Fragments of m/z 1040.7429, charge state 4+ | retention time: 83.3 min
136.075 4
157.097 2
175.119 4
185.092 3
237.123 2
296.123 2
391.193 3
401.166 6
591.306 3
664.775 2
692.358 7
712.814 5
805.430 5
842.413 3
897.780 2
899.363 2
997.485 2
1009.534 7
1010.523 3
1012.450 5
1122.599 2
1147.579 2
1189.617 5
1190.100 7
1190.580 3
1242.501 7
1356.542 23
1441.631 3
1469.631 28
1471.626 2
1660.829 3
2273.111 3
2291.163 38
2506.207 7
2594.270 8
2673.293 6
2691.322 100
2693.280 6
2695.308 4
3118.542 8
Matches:
  YTGYHNYIDDNLPSESPSLYGLHSNAEIGFLTTVSER, probability 90%
Modified residues: none
Elemental formula: C185H271N47O63
Calculated monoisotopic mass: 4158.9447 Da
Bond coverage: 16 of 36
From protein: Male fertility factor kl5 (kl-5, Q5LJN5)
Residues: 4230-4266
Organism: Drosophila melanogaster
Residues the ladder does not order: Y1-Y7, S14-E15, P17-L22, H23-E27, G29-F30, T33-V34, S35-E36
What each peak is: immonium Y at 136.08 | PS-28 internal at 157.10 | y1 at 175.12 | PS internal at 185.09 | a2 at 237.12 | y3 at 391.19 | PSES internal at 401.17 | y5 at 591.31 | y6 at 692.36 | y7 at 805.43 | y25^3 at 897.78 | b7 at 899.36 | y9 at 1009.53 | b8 at 1012.45 | y10 at 1122.60 | y22^2 at 1189.62 | b10 at 1242.50 | b11 at 1356.54 | a12 at 1441.63 | b12 at 1469.63 | y15 at 1660.83 | y21 at 2291.16 | y24 at 2594.27 | y25-18 at 2673.29 | y25 at 2691.32

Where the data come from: Source organism: Drosophila melanogaster. Proteomic analysis of sperm isolated from seminal vesicles of Drosophila melanogaster males to expand the sperm proteome. Sperm came from 7-day-old virgin and mated males, about 300 males pooled per replicate, with two biological replicates per condition planned. Sperm in LDS buffer with reducing agent, 1D SDS-PAGE, in-gel trypsin digestion; nano C18 EASY-spray column, 120 min acetonitrile gradient; Q Exactive, data-dependent Top 20 MS/MS. Sample details: strain: w1118; material: sperm from seminal vesicles; time: 7 days old; medium: cornmeal medium. The protease used was trypsin. Instrument = Q Exactive.